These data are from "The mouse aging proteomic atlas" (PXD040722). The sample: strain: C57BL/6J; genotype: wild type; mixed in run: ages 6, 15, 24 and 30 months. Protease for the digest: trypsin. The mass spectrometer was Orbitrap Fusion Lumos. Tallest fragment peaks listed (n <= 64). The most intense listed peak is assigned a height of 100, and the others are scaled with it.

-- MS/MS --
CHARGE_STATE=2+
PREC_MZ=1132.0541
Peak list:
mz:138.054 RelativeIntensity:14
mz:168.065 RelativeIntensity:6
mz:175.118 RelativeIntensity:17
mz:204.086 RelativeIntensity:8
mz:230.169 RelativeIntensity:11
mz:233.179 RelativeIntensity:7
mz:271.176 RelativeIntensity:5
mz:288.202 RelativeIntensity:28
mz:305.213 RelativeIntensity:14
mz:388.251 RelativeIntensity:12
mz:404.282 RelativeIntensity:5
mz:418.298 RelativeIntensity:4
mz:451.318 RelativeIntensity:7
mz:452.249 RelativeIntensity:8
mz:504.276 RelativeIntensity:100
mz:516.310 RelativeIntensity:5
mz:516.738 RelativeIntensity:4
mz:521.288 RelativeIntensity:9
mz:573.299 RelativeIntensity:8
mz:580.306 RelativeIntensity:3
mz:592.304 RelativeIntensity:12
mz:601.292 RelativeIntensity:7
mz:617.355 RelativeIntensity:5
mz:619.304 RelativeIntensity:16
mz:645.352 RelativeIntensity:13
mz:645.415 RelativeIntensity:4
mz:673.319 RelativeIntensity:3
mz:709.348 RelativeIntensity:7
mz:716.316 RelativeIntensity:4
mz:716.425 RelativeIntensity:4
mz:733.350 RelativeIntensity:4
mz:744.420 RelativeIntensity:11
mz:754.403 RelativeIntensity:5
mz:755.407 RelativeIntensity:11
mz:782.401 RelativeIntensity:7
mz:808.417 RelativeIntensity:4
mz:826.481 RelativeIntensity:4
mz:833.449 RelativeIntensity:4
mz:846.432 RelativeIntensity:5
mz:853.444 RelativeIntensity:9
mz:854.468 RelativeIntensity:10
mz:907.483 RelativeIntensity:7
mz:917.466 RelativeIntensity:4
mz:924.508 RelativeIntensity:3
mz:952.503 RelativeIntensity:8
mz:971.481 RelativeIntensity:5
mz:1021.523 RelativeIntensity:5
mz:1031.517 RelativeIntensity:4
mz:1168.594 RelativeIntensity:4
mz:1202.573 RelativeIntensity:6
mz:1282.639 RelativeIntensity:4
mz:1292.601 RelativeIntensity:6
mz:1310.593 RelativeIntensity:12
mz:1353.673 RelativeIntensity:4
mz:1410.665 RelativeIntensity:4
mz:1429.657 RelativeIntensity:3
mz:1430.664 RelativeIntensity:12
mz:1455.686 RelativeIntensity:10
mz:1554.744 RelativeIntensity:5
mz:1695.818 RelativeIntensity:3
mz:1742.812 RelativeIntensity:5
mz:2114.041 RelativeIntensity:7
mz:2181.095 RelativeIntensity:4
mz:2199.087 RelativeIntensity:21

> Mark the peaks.
175.118 = y1 +R | 288.202 = y2 +I | 504.276 = y4 +SE | 619.304 = y5 +N(deam) | 733.350 = y6 +N | 846.432 = y7 +I | 917.466 = y8 +A | 1031.517 = y9 +N | 1455.686 = y12 +YNF | 1554.744 = y13 +V | 452.249 = b1 +(tmtpro)-M(ox) | 580.306 = b2 +Q | 709.348 = b3 +E | 808.417 = b4 +V | 971.481 = b5 +Y | 271.176 = y2-17 | 601.292 = y5-18 | 716.316 = y6-17 | 516.310 = b2-64 | 645.352 = b3-64 | 744.420 = b4-64 | 907.483 = b5-64 | 1021.523 = b6-64 | 1168.594 = b7-64 | 1282.639 = b8-64 | 1353.673 = b9-64 | 1695.818 = b12-64 | 1742.812 = b12-17 | 305.213 = tag ion

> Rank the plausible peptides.
(tmtpro)-M(ox)QEVYNFNAINN(deam)SEIR (near certain)

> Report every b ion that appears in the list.
b1, b2, b3, b4 and b5.

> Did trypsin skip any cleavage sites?
Count: 0.